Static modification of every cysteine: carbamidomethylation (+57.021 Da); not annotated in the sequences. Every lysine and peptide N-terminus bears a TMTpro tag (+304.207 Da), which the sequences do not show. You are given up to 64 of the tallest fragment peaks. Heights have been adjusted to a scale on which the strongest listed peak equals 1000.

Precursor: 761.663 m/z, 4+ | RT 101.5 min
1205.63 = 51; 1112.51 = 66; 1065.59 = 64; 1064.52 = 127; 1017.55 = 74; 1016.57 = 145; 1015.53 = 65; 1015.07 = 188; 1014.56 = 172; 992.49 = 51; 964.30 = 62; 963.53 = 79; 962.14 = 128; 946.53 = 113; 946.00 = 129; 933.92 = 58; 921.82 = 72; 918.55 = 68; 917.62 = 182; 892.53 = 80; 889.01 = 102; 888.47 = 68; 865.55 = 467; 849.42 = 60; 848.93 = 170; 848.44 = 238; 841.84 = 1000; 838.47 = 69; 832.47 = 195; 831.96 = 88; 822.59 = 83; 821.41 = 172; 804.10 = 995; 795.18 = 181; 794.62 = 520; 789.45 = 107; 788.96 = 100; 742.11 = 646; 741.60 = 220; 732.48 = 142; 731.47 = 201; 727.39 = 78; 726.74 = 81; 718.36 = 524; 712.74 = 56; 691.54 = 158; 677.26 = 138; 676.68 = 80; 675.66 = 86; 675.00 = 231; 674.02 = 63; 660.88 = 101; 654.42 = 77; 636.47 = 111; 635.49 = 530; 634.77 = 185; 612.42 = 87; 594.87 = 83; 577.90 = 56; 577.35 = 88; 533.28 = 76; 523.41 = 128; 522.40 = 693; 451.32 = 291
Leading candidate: LDVVWVHDIAQDFHGDAWLAK, probability 99%
Modified residues: only the fixed ones; Calculated mass: 3042.6213 Da; Cleavages seen: 14 of 20; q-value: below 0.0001; Species: Streptomyces formicae; Measured neutral mass: 3042.623 Da
Fragment ions: {"451.32": "y(1)", "522.40": "y(2)", "635.49": "y(3)", "821.41": "y(4)", "892.53": "y(5)", "675.00": "y(9)(2+)", "831.96": "y(12)(2+)", "888.47": "y(13)(2+)", "946.00": "y(14)(2+)", "1014.56": "y(15)(2+)", "533.28": "b(2)", "731.47": "b(4)", "917.62": "b(5)", "1016.57": "b(6)", "577.35": "b(7)(2+)", "634.77": "b(8)(2+)", "691.54": "b(9)(2+)", "727.39": "b(10)(2+)", "848.44": "b(12)(2+)", "742.11": "b(17)(3+)", "841.84": "b(19)(3+)", "865.55": "b(20)(3+)", "718.36": "b(16)(3+) or b(10)-H2O(2+)", "1064.52": "y(7) or y(16)(2+)", "523.41": "y(2) 13C", "636.47": "y(3) 13C", "822.59": "y(4) 13C", "918.55": "b(5) 13C", "1017.55": "b(6) 13C"}

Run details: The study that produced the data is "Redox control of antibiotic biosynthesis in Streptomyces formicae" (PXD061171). Taxon: Streptomyces formicae. Conditions of this sample: material: whole-cell biomass; medium: SFM agar; time: 5 days growth. The proteins underwent trypsin digestion. Fragment spectra were generated by CID and measured on Orbitrap Eclipse. Fragment masses are of low resolution, good to about 0.5 m/z.